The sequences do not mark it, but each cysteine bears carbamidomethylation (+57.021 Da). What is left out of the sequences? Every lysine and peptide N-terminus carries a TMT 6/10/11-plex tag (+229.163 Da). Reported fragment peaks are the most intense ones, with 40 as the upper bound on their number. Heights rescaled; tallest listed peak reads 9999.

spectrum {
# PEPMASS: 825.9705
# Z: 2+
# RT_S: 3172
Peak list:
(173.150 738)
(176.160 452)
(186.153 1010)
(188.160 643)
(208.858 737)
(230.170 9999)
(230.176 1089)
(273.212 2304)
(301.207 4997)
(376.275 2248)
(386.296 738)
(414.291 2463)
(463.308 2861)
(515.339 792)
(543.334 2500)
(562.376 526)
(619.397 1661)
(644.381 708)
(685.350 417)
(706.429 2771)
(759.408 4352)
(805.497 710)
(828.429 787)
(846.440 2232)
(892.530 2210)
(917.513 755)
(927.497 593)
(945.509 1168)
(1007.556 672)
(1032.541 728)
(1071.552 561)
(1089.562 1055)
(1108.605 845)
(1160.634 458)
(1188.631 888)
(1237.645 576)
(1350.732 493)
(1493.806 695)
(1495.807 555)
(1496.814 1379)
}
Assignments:
mz,ion
376.275,y1 +K
463.308,y2 +S
562.376,y3 +V
619.397,y4 +G
706.429,y5 +S
805.497,y6 +V
892.530,y7 +S
1007.556,y8 +D
1108.605,y9 +T
1237.645,y10 +E
1350.732,y11 +L
301.207,b1 +A
414.291,b2 +L
543.334,b3 +E
644.381,b4 +T
759.408,b5 +D
846.440,b6 +S
945.509,b7 +V
1032.541,b8 +S
1089.562,b9 +G
1188.631,b10 +V
828.429,b6-H2O
927.497,b7-H2O
1071.552,b9-H2O
273.212,a1
386.296,a2
515.339,a3
917.513,a7
1160.634,a10
230.170,intact tag
ID: ALETDSVSGVSK
Conf.: 99%
Modifications: only the fixed ones | Chemical formula: C65[13C]8H125N15[15N]2O25 | Mass error: +1.4 ppm | Intensity explained: 87% | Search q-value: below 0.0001 | Organism: Homo sapiens | Neutral mass: 1649.926 Da

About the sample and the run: Derived from Homo sapiens. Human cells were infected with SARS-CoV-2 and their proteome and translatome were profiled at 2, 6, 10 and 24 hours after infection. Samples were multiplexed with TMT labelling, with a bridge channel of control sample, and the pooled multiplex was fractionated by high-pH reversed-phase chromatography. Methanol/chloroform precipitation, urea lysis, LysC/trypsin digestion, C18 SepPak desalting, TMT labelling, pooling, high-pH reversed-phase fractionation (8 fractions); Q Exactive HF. Conditions of this sample: run type: fraction series; material: cells; fraction: 3. Proteolytic enzyme: trypsin. Spectra were acquired by HCD fragmentation; the instrument was Q Exactive HF.